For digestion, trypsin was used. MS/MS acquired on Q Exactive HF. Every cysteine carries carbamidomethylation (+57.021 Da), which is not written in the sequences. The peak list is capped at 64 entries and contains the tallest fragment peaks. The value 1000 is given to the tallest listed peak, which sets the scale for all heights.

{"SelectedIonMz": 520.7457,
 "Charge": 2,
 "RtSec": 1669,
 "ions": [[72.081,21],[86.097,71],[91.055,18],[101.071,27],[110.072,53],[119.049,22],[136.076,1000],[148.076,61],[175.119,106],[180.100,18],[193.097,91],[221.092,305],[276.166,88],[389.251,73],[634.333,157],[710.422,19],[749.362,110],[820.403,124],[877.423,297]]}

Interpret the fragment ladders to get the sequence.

Charge 2+ and m/z 520.7457 put the neutral mass of the precursor at 1039.477 Da.

Starting from water plus a proton (19.018), the y series reads from the C-terminus:
y1 175.119: +156.101 = R
y2 276.166: +101.047 = T
y3 389.251: +113.085 = L/I
y5 634.333: +245.082 = maybe M + N; order not shown
y6 749.362: +115.029 = D
y7 820.403: +71.041 = A
y8 877.423: +57.020 = G
Interval from the last y ion to the full peptide (MH+): 163.06 = Y

Together the steps give YGAD[245.082]LTR, with each open stretch written as its mass. Leu and Ile weigh the same, so both are written L.

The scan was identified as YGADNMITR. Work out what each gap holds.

245.082 Da is NM, whose residues add up to 245.083.
The peptide's calculated mass is 1039.476 Da.

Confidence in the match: confident, 99%
Peak assignments: y1+ at 175.119, y2+ at 276.166, y3+ at 389.251, y5+ at 634.333, y6+ at 749.362, y7+ at 820.403, y8+ at 877.423, b2+ at 221.092, a2+ at 193.097, Imm-L/I at 86.097, Imm-Y at 136.076